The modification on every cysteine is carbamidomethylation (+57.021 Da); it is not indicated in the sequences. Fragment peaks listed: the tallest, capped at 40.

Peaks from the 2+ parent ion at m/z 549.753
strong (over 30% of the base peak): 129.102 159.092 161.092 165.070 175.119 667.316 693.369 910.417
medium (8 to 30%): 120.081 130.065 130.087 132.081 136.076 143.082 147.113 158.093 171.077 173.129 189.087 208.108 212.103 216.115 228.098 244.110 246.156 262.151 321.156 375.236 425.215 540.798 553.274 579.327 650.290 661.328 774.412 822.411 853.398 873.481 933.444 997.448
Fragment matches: 175.119 y1 +R; 262.151 y2 +S; 425.215 y3 +Y; 553.274 y4 +Q; 667.316 y5 +N; 853.398 y6 +W; 910.417 y7 +G; 997.448 y8 +S; 189.087 b2 +TS; 158.093 y1-NH3; 650.290 y5-NH3; 171.077 b2-H2O; 228.098 b3-H2O; 161.092 a2; 216.115 int GW-CO; 244.110 int GW; 136.076 Imm-Y; 159.092 Imm-W
Ranking:
- TSGWNQYSR (0.99)
Formula: C47H67N15O16
Calculated monoisotopic mass: 1097.4890 Da
Intensity explained: 57%
Bonds covered: 8 of 8
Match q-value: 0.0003
From protein: Uncharacterized protein (TDE_2150, Q73KR7)
Protein positions: 300-308
Neutral mass: 1097.491 Da
Residues whose order the peaks leave open: none

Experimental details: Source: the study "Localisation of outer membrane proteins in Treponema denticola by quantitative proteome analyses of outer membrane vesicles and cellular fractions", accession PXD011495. The sample was taken from Treponema denticola ATCC 35405. Sample conditions: strain: ATCC 35405. Protease for the digest: trypsin. How were the spectra acquired? On Q Exactive, using HCD.